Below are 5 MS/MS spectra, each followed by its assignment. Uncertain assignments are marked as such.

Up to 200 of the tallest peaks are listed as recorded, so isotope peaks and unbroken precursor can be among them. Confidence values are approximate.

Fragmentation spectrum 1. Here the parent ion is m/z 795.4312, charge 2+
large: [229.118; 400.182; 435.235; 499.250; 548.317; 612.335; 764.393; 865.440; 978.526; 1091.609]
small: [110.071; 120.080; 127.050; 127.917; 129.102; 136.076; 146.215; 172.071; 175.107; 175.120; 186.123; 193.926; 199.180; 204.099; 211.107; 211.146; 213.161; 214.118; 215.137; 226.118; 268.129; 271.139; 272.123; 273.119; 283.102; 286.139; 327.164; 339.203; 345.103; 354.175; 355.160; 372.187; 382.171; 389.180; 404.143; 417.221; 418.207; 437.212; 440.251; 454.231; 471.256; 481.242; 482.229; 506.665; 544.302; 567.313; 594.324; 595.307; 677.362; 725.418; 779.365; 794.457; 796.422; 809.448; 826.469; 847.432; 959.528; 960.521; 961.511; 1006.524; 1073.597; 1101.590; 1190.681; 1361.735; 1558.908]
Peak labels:
175.120: y1 +R
435.235: y3 +PY
548.317: y4 +I
677.362: y5 +E
764.393: y6 +S
865.440: y7 +T
978.526: y8 +L
1091.609: y9 +L
1190.681: y10 +V
1361.735: y12 +GN
229.118: b2 +[Formyl]-VT
286.139: b3 +G
400.182: b4 +N
499.250: b5 +V
612.335: b6 +L
725.418: b7 +L
826.469: b8 +T
417.221: y3-18
418.207: y3-17
847.432: y7-18
960.521: y8-18
1073.597: y9-18
211.107: b2-18
268.129: b3-18
382.171: b4-18
481.242: b5-18
482.229: b5-17
594.324: b6-18
595.307: b6-17
372.187: a4
471.256: a5
172.071: int. GN
186.123: int. NV-28
211.146: int. IP
213.161: int. VL
214.118: int. NV
215.137: int. LT
271.139: int. GNV
273.119: int. TGN
136.076: Imm-Y
Top hit: [Formyl]-VTGNVLLTSEIPYR - about even, 55% or VT[Formyl]GNVLLTSEIPYR - less likely, 30%
The peaks do not settle the modification site.

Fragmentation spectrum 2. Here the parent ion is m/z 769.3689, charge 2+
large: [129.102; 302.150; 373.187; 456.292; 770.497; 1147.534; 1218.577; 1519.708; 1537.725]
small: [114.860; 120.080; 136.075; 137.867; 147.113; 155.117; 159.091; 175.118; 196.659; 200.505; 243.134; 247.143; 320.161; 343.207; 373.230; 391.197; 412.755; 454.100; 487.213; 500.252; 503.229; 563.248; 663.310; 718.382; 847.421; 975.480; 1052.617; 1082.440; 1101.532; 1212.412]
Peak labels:
175.118: y1 +R
343.207: y3 +PA
456.292: y4 +L
718.382: y6 +FD
847.421: y7 +E
975.480: y8 +Q
1147.534: y10 +GD
1218.577: y11 +A
320.161: b2 +[Formyl]-YK
391.197: b3 +A
563.248: b5 +GD
1082.440: b9
302.150: b2-18
373.187: b3-18
1537.725: precursor
120.080: Imm-F
136.075: Imm-Y
Top hit: [Formyl]-YKAGDQEFDLPAR - highly likely, 90%
Calculated monoisotopic mass: 1536.7209 Da
Explained intensity: 62%
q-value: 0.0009
Stretches of unproven order: Y1-K2, G4-D5, F8-D9, P11-A12

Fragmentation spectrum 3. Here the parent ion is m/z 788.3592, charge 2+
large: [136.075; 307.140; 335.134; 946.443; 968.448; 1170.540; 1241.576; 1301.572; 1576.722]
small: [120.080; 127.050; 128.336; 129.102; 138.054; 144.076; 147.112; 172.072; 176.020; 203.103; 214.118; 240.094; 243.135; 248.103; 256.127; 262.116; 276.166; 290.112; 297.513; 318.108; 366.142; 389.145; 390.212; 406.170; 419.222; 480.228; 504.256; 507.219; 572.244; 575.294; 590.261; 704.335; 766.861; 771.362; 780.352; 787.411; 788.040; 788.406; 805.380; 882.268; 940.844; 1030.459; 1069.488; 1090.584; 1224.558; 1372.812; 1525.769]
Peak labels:
147.112: y1 +K
390.212: y3 +GW
504.256: y4 +N
575.294: y5 +A
704.335: y6 +E
805.380: y7 +T
968.448: y8 +Y
1069.488: y9 +T
1170.540: y10 +T
1241.576: y11 +A
172.072: b1 +[Carbamidomethyl]-N
335.134: b2 +Y
406.170: b3 +A
507.219: b4 +T
129.102: y1-18
1224.558: y11-17
318.108: b2-17
389.145: b3-17
590.261: b5-18
144.076: a1
307.140: a2
203.103: int. TT
136.075: Imm-Y
Top hit: [Carbamidomethyl]-NYATTYTEANGWK - more likely than not, 75%

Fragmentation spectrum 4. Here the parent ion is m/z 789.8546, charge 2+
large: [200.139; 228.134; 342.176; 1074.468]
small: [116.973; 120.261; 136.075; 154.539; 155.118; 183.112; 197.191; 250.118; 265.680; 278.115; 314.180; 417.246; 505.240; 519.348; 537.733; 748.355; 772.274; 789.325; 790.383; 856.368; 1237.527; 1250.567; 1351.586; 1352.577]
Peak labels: -
Top hit: no confident match

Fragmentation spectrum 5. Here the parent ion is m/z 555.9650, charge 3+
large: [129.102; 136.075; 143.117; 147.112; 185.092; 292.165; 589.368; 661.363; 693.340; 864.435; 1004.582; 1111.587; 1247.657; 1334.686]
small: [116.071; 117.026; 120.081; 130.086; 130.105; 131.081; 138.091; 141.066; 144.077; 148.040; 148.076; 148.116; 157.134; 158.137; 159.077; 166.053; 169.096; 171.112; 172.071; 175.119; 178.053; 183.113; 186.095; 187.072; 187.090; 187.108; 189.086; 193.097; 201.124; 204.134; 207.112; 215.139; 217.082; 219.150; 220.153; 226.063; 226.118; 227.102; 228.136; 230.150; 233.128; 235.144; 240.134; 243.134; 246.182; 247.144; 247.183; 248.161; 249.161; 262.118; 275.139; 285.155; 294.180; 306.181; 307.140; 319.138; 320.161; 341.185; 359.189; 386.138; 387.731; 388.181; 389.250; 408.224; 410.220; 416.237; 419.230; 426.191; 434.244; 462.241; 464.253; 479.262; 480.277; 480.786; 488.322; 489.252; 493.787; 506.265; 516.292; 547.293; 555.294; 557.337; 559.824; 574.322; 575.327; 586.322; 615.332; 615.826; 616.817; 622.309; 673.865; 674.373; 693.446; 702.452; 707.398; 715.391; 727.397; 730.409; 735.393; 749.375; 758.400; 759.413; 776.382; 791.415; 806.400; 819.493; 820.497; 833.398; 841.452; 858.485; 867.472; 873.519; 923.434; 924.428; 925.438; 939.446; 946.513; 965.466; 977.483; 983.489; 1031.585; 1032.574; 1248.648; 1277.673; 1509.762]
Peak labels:
147.112: y1 +K
389.250: y3 +NK
488.322: y4 +V
589.368: y5 +T
702.452: y6 +I
873.519: y8 +GN
1031.585: y10 +GT
516.292: y10(2+)
1247.657: y12 +SE
673.865: y13(2+) +V
1509.762: y14 +Y
320.161: b2 +[Carbamidomethyl]-VY
419.230: b3 +V
506.265: b4 +S
130.086: y1-17
615.332: y12-18(2+)
615.826: y12-17(2+)
129.102: a1
292.165: a2
285.155: int. GNI
136.075: Imm-Y
130.105: a1 M+1
148.116: y1 M+1
674.373: y13(2+) M+1
Top hit: [Carbamidomethyl]-VYVSEGTGNITVNKK - highly likely, 85%
Calculated monoisotopic mass: 1664.8733 Da
Explained intensity: 31%
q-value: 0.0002
Stretches of unproven order: G6-T7, G8-N9, N13-K14

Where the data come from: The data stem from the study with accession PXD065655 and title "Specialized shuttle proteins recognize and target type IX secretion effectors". Biological source: Flavobacterium johnsoniae. Proteins were subjected to digestion with trypsin. The peptides were measured on Q Exactive Plus. Where isotope peaks gave a fragment's charge, it was converted to its singly charged m/z.